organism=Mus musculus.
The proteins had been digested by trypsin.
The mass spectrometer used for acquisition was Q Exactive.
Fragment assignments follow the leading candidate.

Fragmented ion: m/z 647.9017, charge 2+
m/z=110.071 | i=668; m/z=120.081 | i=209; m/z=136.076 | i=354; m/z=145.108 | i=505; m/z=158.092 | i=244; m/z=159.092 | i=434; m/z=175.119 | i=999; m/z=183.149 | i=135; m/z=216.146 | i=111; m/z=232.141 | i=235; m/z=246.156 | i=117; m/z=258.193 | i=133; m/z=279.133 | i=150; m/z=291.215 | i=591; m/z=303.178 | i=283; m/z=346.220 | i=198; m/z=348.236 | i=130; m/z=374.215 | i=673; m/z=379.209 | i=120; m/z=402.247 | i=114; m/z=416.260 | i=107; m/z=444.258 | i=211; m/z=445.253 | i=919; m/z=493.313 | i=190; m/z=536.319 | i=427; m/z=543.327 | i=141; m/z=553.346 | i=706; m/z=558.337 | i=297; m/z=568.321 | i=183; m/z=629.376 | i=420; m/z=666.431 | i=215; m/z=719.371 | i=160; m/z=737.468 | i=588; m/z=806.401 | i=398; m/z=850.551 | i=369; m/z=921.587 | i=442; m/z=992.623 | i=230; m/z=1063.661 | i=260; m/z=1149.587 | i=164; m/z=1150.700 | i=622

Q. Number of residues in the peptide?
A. Length: 12 residues.

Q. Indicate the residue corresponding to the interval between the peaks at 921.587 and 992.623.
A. The match is alanine (A): gap 71.036, residue mass 71.037.

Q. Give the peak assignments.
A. cleaved tag (145.108), y1-NH3+ (158.092), y1+ (175.119), b1+ (232.141), y2+ (246.156), b2+ (303.178), a3+ (346.220), b3+ (374.215), b4+ (445.253), y5-NH3+ (536.319), y5+ (553.346), b5+ (558.337), b6+ (629.376), y6+ (666.431), y7+ (737.468), y8+ (850.551), y9+ (921.587), y10+ (992.623), y11+ (1063.661)

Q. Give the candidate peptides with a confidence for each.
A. [iTRAQ4plex]-SAAAIALPPIAR [0.99]

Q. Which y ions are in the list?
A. y1, y2, y5, y6, y7, y8, y9, y10 and y11.

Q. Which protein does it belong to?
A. Lipopolysaccharide-responsive and beige-like anchor protein (Lrba, Q9ESE1), residues 213 to 224.

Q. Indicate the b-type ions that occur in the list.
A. b1, b2, b3, b4, b5 and b6.